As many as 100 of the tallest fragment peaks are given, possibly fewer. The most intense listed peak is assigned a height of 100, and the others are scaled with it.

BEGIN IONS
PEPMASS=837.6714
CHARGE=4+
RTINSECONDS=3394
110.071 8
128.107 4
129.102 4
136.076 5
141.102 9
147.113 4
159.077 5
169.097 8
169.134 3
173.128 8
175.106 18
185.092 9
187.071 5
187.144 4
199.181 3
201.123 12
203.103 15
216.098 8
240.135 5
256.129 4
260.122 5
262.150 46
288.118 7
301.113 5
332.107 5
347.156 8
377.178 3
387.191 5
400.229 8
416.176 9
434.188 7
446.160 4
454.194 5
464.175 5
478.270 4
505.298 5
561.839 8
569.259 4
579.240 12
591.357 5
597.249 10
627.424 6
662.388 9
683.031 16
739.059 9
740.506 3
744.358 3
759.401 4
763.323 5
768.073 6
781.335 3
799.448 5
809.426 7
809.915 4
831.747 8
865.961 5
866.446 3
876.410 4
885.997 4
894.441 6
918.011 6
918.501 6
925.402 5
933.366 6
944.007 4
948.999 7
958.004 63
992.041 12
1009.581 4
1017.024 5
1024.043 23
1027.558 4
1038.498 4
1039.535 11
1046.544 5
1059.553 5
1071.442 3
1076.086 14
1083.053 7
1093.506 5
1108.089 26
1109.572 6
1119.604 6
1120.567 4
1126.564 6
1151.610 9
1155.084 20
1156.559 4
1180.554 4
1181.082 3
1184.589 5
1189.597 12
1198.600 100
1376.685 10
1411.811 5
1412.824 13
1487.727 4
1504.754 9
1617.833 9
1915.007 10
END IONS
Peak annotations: {"147.113": "y1+", "478.270": "y4+", "591.357": "y5+", "662.388": "y6+", "799.448": "y7+", "400.229": "y7++", "1009.581": "y9+", "505.298": "y9++", "561.839": "y10++", "918.011": "y16++", "1024.043": "y18++", "683.031": "y18+++", "1059.553": "y19++", "1108.089": "y20++", "739.059": "y20+++", "1151.610": "y21++", "768.073": "y21+++", "201.123": "b2+", "387.191": "b4+", "933.366": "b9+", "129.102": "y1-H2O+", "992.041": "y18-CH4SO++", "1027.558": "y19-CH4SO++", "1076.086": "y20-CH4SO++", "1119.604": "y21-CH4SO++", "240.135": "b3-H2O+", "173.128": "a2+", "256.129": "internal-SPA", "288.118": "internal-TGE", "332.107": "internal-TDD", "110.071": "imm. H"}
Assignment: VTGETNTDDLSPAPDAWSRPDIPLHALAM(ox)LK
Estimated confidence: 0.99
Mods: oxidation on M29 | Mass error: +1.8 ppm | Explained intensity: 29% | Bond coverage: 15 of 30 | Precursor neutral mass: 3346.656 Da

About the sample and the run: Proteolysis: trypsin. Which instrument and fragmentation? Q Exactive and HCD.